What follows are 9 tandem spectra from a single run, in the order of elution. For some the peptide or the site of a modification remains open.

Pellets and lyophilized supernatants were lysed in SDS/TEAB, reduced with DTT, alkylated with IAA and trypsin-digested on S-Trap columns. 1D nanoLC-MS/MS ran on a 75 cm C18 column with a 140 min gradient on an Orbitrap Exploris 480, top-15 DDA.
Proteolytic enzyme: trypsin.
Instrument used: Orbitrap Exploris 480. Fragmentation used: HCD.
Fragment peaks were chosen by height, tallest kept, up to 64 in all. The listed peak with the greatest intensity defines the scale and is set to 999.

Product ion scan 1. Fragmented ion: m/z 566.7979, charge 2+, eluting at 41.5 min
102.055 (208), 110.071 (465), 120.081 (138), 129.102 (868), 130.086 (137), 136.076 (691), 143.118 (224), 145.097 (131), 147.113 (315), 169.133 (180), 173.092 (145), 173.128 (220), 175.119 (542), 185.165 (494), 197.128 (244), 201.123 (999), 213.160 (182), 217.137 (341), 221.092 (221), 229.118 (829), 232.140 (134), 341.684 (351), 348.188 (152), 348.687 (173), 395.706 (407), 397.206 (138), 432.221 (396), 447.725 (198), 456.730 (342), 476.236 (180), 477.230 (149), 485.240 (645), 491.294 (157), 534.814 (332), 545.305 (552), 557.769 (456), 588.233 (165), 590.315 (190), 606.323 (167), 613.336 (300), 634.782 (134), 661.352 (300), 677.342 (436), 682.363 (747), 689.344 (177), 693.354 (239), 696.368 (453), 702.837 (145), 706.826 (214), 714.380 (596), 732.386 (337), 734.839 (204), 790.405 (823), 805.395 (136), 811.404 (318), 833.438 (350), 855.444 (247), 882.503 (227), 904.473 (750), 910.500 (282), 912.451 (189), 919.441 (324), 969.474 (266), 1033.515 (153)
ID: VEATAAIEGSGK
Assignment confidence: 0.99
Molecular formula: C47H81N13O19
Calculated monoisotopic mass: 1131.5772 Da
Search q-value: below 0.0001
Species: Bacteroides intestinalis
Order not fixed by the main ion series: G9-G11
Ion assignments: y1 = 147.113, y4 = 348.188, y5 = 477.230, y6 = 590.315, y7 = 661.352, y8 = 732.386, y9 = 833.438, y10 = 904.473, y11 = 1033.515, b2 = 229.118, y1-H2O = 129.102, y1-NH3 = 130.086, y8-H2O = 714.380, a2 = 201.123, imm E = 102.055

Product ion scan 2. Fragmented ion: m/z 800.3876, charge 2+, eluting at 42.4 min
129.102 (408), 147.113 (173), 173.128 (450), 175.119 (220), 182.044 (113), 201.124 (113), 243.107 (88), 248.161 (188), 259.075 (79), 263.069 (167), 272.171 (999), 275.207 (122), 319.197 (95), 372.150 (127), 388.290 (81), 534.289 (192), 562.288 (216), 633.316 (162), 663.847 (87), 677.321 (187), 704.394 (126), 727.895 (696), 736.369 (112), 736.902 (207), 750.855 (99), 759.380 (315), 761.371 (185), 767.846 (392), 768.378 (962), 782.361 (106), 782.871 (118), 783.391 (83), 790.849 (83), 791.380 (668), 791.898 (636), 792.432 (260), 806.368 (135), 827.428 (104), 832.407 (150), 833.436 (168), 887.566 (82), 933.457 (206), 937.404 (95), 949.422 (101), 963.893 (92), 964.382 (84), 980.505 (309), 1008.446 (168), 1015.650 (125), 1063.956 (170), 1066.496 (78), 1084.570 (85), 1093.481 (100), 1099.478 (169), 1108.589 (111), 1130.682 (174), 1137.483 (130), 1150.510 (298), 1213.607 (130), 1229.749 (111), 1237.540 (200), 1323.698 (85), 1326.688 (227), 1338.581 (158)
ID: EM(ox)TNKFEAVTNATK
Assignment confidence: 0.99
Molecular formula: C67H110N18O25S
Calculated monoisotopic mass: 1598.7610 Da
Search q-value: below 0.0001
Order not fixed by the main ion series: E1-M2, T3-K5, A8-V9, T10-N11
Ion assignments: y1 = 147.113, y2 = 248.161, y3 = 319.197, y5 = 534.289, y7 = 704.394, y8 = 833.436, y9 = 980.505, y12 = 1323.698, b9 = 1066.496, y1-H2O = 129.102, b2-H2O = 259.075, b10-NH3 = 1150.510, precursor-H2O++ = 791.380

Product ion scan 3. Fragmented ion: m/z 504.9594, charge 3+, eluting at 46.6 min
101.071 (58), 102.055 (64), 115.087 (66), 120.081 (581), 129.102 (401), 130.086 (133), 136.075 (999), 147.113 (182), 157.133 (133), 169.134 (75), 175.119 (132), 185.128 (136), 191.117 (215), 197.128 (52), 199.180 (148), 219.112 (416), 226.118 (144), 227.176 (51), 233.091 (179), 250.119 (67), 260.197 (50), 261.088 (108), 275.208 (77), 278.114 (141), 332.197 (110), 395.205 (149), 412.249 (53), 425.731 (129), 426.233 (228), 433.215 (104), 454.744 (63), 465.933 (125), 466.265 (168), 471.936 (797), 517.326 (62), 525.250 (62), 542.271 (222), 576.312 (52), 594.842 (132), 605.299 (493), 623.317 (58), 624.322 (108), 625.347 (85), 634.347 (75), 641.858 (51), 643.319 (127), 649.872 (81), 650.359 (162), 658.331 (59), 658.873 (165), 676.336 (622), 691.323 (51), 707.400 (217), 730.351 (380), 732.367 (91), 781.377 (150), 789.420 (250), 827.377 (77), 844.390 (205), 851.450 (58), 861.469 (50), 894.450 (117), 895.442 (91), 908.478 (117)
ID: VPQATELEKLEKK
Assignment confidence: 0.90
Molecular formula: C67H117N17O22
Calculated monoisotopic mass: 1511.8559 Da
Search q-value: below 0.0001
Species: Bacteroides intestinalis
Order not fixed by the main ion series: A4-K9, L10-E11
Ion assignments: y1 = 147.113, y2 = 275.208, y4 = 517.326, y10++ = 594.842, y11++ = 658.873, y12++ = 707.400, y12+++ = 471.936, b2 = 197.128, y1-H2O = 129.102, y1-NH3 = 130.086, y11-H2O++ = 649.872, y11-NH3++ = 650.359, a2 = 169.134, imm Q = 101.071, imm E = 102.055
Likely interfering peptide: YNSTFGYR, 2+, precursor 504.23. Ions: y1 = 175.119, b2 = 278.114, y3 = 395.205, y4 = 542.271, y5 = 643.319, y6 = 730.351, y7 = 844.390

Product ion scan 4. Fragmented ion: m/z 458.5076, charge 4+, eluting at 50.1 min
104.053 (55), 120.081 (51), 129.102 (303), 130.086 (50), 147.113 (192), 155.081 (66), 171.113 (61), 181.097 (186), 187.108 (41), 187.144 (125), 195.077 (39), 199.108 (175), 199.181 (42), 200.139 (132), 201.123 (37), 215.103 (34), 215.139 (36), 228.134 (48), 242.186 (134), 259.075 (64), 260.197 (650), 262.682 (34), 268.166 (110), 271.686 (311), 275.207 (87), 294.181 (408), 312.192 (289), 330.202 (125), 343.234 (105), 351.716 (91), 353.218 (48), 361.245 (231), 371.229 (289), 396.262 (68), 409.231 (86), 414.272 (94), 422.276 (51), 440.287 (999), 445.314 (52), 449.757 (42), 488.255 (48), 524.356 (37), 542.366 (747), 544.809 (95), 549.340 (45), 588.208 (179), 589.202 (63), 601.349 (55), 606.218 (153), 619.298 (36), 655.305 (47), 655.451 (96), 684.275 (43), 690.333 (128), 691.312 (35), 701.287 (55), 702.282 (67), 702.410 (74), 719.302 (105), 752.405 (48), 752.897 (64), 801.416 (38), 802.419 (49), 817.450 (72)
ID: LTLNGMISQNKNEIKK
Assignment confidence: 0.90
Molecular formula: C78H139N23O25S
Calculated monoisotopic mass: 1830.0033 Da
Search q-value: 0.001
Order not fixed by the main ion series: L1-T2, N4-M6, S8-I14
Ion assignments: y1 = 147.113, y2 = 275.207, y9++ = 544.809, y10++ = 601.349, y13++ = 752.405, b2 = 215.139, y1-H2O = 129.102, y1-NH3 = 130.086, y6-H2O++ = 371.229, a2 = 187.144, imm M = 104.053
Likely interfering peptide: EM(ox)ASNGLIPGIKK, 3+, precursor 458.59. Ions: y4 = 445.314, y5 = 542.366, b6 = 606.218, y6 = 655.451, b7 = 719.302

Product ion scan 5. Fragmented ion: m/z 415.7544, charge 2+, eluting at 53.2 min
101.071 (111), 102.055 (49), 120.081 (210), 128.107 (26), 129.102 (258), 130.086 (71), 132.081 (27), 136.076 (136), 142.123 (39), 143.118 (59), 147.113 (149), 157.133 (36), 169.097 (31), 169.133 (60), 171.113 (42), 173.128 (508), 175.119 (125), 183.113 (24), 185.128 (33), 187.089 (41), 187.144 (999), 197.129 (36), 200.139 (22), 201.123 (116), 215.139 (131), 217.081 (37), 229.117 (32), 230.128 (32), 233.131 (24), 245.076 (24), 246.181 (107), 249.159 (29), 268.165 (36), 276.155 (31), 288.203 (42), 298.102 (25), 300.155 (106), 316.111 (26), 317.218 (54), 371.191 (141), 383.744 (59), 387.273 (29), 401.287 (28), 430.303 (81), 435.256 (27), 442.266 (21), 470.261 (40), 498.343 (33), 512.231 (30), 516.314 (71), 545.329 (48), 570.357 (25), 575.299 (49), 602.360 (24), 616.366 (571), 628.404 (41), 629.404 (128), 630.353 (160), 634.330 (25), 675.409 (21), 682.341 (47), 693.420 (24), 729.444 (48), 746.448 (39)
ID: TIADLAVK
Assignment confidence: 0.50
Other candidates: TLADLAVK (confidence 0.50)
The I/L forms fit the peaks equally well.
Ion assignments for the leading candidate: y1 = 147.113, y2 = 246.181, y3 = 317.218, y4 = 430.303, y5 = 545.329, y6 = 616.366, y7 = 729.444, b2 = 215.139, y1-H2O = 129.102, y1-NH3 = 130.086, b2-H2O = 197.129, b3-H2O = 268.165, a2 = 187.144, int. AV-CO = 143.118, int. IA-CO = 157.133, int. AV = 171.113, int. IA = 185.128, int. DL-CO = 201.123, int. DL = 229.117, int. IAD = 300.155, int. ADLA = 371.191

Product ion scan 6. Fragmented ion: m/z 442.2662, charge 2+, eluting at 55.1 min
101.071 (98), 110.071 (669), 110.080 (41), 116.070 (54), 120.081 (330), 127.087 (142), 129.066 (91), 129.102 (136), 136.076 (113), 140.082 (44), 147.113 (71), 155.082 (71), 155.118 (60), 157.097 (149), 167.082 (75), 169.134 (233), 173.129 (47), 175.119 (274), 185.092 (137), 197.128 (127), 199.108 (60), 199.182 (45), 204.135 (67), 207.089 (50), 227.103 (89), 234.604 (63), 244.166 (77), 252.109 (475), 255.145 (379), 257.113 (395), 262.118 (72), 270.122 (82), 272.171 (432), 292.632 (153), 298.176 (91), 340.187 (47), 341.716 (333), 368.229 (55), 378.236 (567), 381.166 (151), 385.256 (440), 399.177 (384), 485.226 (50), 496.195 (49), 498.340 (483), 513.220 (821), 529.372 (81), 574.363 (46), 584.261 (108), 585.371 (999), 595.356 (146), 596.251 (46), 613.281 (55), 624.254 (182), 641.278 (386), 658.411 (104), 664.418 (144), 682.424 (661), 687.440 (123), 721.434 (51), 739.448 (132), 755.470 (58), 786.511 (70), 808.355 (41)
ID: GAPEIVLGK
Assignment confidence: 0.90
Molecular formula: C40H70N10O12
Calculated monoisotopic mass: 882.5175 Da
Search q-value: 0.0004
Order not fixed by the main ion series: G1-A2, I5-L7
Ion assignments: y1 = 147.113, y2 = 204.135, y5 = 529.372, y6 = 658.411, y7 = 755.470, y7++ = 378.236, b2 = 129.066, y1-H2O = 129.102, a2 = 101.071
Likely interfering peptide: HNFNAGPSILPR, 3+, precursor 441.57. Ions: y1 = 175.119, b2 = 252.109, y2 = 272.171, y3 = 385.256, b3 = 399.177, y4 = 498.340, b4 = 513.220, b5 = 584.261, y5 = 585.371, b6 = 641.278, y6 = 682.424, y7 = 739.448

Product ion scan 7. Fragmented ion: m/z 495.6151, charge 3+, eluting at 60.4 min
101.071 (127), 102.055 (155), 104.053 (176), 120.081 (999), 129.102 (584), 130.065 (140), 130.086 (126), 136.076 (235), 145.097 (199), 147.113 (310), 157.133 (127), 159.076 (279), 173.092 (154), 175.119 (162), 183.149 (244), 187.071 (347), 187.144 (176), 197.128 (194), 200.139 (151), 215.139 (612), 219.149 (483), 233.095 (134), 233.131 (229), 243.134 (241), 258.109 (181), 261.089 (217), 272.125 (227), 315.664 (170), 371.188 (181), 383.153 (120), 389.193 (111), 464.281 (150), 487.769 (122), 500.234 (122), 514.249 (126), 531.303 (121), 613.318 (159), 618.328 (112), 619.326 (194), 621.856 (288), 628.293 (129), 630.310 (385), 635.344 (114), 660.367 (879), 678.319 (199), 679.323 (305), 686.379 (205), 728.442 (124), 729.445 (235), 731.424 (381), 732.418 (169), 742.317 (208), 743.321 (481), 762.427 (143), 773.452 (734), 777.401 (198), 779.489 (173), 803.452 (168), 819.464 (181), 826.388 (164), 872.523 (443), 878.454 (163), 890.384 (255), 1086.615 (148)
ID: IEGVDVVLGAEQKK
Assignment confidence: 0.99
Molecular formula: C65H113N17O22
Calculated monoisotopic mass: 1483.8246 Da
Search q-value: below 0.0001
Order not fixed by the main ion series: G3-V4, G9-K13
Ion assignments: y1 = 147.113, y6 = 660.367, y7 = 773.452, y8 = 872.523, y10 = 1086.615, y12++ = 621.856, y13++ = 686.379, b2 = 243.134, b5 = 514.249, b6 = 613.318, y1-H2O = 129.102, y1-NH3 = 130.086, a2 = 215.139, int. GAE = 258.109, int. GVD = 272.125, imm Q = 101.071, imm E = 102.055

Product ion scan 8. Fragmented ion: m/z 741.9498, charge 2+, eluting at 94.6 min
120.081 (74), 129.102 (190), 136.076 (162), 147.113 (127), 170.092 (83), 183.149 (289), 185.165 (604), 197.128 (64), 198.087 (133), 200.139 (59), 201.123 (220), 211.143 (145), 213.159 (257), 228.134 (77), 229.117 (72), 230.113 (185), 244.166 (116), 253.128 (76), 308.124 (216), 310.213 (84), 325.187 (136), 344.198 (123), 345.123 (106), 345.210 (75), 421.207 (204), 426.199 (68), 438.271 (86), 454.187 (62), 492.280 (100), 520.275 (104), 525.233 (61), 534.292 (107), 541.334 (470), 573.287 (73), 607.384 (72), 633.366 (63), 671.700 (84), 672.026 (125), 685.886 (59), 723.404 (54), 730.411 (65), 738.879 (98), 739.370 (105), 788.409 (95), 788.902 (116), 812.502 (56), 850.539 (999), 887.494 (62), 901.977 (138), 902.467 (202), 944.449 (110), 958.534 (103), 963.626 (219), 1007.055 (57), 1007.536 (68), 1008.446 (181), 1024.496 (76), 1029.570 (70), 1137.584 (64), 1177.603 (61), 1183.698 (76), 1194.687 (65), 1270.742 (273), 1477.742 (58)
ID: LVSGYLPLVPVTPK
Assignment confidence: 0.99
Molecular formula: C72H119N15O18
Calculated monoisotopic mass: 1481.8858 Da
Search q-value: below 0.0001
Order not fixed by the main ion series: L1-V2, G4-Y5, L8-V9, P10-V11
Ion assignments: y1 = 147.113, y2 = 244.166, y3 = 345.210, y5 = 541.334, y8 = 850.539, y9 = 963.626, y11 = 1183.698, y12 = 1270.742, b2 = 213.159, b5 = 520.275, b6 = 633.366, b7 = 730.411, y1-H2O = 129.102, a2 = 185.165, a5 = 492.280, int. LP-CO = 183.149, int. VP = 197.128, int. VT = 201.123, int. LP = 211.143, int. SGY = 308.124, int. PLV = 310.213, int. SGYL = 421.207, int. PLVPVT = 607.384, imm Y = 136.076

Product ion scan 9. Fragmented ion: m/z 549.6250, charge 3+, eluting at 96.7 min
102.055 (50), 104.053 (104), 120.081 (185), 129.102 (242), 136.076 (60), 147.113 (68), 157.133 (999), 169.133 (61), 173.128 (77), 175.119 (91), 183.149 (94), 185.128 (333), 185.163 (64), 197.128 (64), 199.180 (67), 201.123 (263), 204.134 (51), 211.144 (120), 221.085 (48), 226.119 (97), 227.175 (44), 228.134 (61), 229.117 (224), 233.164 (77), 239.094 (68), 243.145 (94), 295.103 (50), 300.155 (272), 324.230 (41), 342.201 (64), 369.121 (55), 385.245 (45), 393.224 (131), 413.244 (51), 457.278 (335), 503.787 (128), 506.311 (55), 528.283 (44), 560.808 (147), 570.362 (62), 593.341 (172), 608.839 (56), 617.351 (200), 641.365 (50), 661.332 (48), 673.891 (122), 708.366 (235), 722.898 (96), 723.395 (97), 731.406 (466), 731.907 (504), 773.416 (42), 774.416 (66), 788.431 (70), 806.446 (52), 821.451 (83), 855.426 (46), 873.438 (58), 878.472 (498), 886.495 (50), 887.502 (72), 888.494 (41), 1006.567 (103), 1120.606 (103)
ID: M(ox)GNLKDLASMIPGVGK
Assignment confidence: 0.60
Other candidates: MGNLKDLASM(ox)IPGVGK (confidence 0.30)
Too few site-determining ions to place the modification firmly.
Ion assignments for the leading candidate: y1 = 147.113, y2 = 204.134, y5 = 457.278, y6 = 570.362, y8 = 788.431, y1-H2O = 129.102, imm M = 104.053
Likely interfering peptide: ALDILNKGIDSLAFR, 3+, precursor 549.31. Ions: y1 = 175.119, b2 = 185.128, b3 = 300.155, y3 = 393.224, y4 = 506.311, y5 = 593.341, y6 = 708.366, y7 = 821.451, y8 = 878.472, y9 = 1006.567, y10 = 1120.606